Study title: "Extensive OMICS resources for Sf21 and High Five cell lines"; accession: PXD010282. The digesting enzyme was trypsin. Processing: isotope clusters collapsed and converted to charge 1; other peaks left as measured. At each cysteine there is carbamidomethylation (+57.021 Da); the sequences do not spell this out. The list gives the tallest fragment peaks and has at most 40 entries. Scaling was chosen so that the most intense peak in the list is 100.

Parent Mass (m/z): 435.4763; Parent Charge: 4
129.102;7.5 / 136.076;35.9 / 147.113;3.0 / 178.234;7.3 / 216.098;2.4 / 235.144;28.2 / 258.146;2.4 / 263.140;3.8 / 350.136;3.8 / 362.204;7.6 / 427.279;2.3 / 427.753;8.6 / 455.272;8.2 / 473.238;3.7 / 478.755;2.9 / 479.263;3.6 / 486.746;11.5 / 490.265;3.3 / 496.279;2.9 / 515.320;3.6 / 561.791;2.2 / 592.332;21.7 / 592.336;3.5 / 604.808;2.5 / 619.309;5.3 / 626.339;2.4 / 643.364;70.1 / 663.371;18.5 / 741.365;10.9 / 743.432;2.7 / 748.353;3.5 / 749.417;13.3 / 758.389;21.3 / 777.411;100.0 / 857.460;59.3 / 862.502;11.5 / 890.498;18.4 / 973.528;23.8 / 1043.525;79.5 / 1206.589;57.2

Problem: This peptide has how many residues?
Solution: The peptide is 15 residues long.

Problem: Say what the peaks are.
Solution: y1 +K = 147.11; y3 +SQ = 362.20; y4 +Q = 490.27; y5 +E = 619.31; y6 +E = 748.35; b4 = 455.27; b5 +H = 592.33; b6 +A = 663.37; b7 +N = 777.41; b8 +L = 890.50; b9 2+ +T = 496.28; y1-H2O = 129.10; y2-NH3 = 258.15; y4-NH3 = 473.24; b9-H2O = 973.53; a4 = 427.28; a7 = 749.42; a8 = 862.50

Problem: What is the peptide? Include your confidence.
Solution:
1. RNAIHANLTEEQSQK	99%

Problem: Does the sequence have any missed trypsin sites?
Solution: No cut occurred after R1, so the count is 1.

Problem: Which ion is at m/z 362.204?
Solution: The peak at m/z 362.204 is assigned to y3, which represents the last 3 residues (SQK), charge 1+.

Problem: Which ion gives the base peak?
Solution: For m/z 777.411, the assignment is b7: the first 7 residues (RNAIHAN), charge 1+.

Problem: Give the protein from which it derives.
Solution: U5 small nuclear ribonucleoprotein 200 kDa helicase (LOC118278594, A0A9R0F426, Spodoptera frugiperda), residues 248 to 262 (not unique: other genes encoding it, 1).